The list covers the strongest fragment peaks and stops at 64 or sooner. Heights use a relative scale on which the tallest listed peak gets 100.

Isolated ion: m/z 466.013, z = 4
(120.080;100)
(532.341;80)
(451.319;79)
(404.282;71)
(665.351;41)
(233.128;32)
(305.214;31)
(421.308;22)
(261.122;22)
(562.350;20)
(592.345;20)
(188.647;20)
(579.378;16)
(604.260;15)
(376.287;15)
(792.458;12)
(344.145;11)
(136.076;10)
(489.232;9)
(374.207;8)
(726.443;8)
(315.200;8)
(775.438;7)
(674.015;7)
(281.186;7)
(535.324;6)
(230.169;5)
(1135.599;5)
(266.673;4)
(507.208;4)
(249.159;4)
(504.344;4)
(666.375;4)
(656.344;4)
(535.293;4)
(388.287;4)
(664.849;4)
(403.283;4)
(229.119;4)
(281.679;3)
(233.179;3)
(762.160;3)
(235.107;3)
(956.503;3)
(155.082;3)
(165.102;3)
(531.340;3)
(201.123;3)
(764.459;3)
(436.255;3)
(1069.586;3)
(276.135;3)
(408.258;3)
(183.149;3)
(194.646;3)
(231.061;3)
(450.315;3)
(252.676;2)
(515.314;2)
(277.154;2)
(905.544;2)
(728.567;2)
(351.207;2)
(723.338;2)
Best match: [TMTpro]-VQPYLDDFQK[TMTpro] - 99%
Mods: a TMTpro tag on the N-terminus and a TMTpro tag on K10; Molecular formula: C74[13C]14H135N15[15N]4O24; Monoisotopic mass: 1860.0278 Da; Intensity explained: 81%; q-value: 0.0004; Protein: Apolipoprotein A-I (APOA1, P02647); Location: 121-130; Species: Homo sapiens
Fragment ions: 120.080 = immonium F, 532.341 = b2, 451.319 = y1, 404.282 = b1, 665.351 = y8(2+), 233.128 = int PY-28, 305.214 = whole tag, 261.122 = int PY, 562.350 = y2-17, 579.378 = y2, 604.260 = int PYLDD, 376.287 = a1, 792.458 = b4, 344.145 = int LDD, 136.076 = immonium Y, 489.232 = int PYLD, 374.207 = int PYL, 726.443 = y3, 775.438 = b4-17, 1135.599 = b7, 507.208 = int YLDD, 249.159 = int YL-28, 504.344 = a2, 656.344 = y8-18(2+), 535.293 = y6(2+), 229.119 = int LD, 281.679 = y2-17(2+), 956.503 = y5, 201.123 = int LD-28, 764.459 = a4, 1069.586 = y6, 276.135 = int FQ, 231.061 = int DD, 515.314 = b2-17, 277.154 = int YL, 905.544 = b5

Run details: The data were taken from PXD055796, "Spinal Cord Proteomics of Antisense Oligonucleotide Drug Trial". Biological source: Homo sapiens. Experimental condition: run type: fraction series; material: spinal cord tissue; extract: high-pH reversed-phase peptide fraction; fraction: 86. The sample was digested using trypsin. Note that the data were acquired on Orbitrap Astral with HCD fragmentation.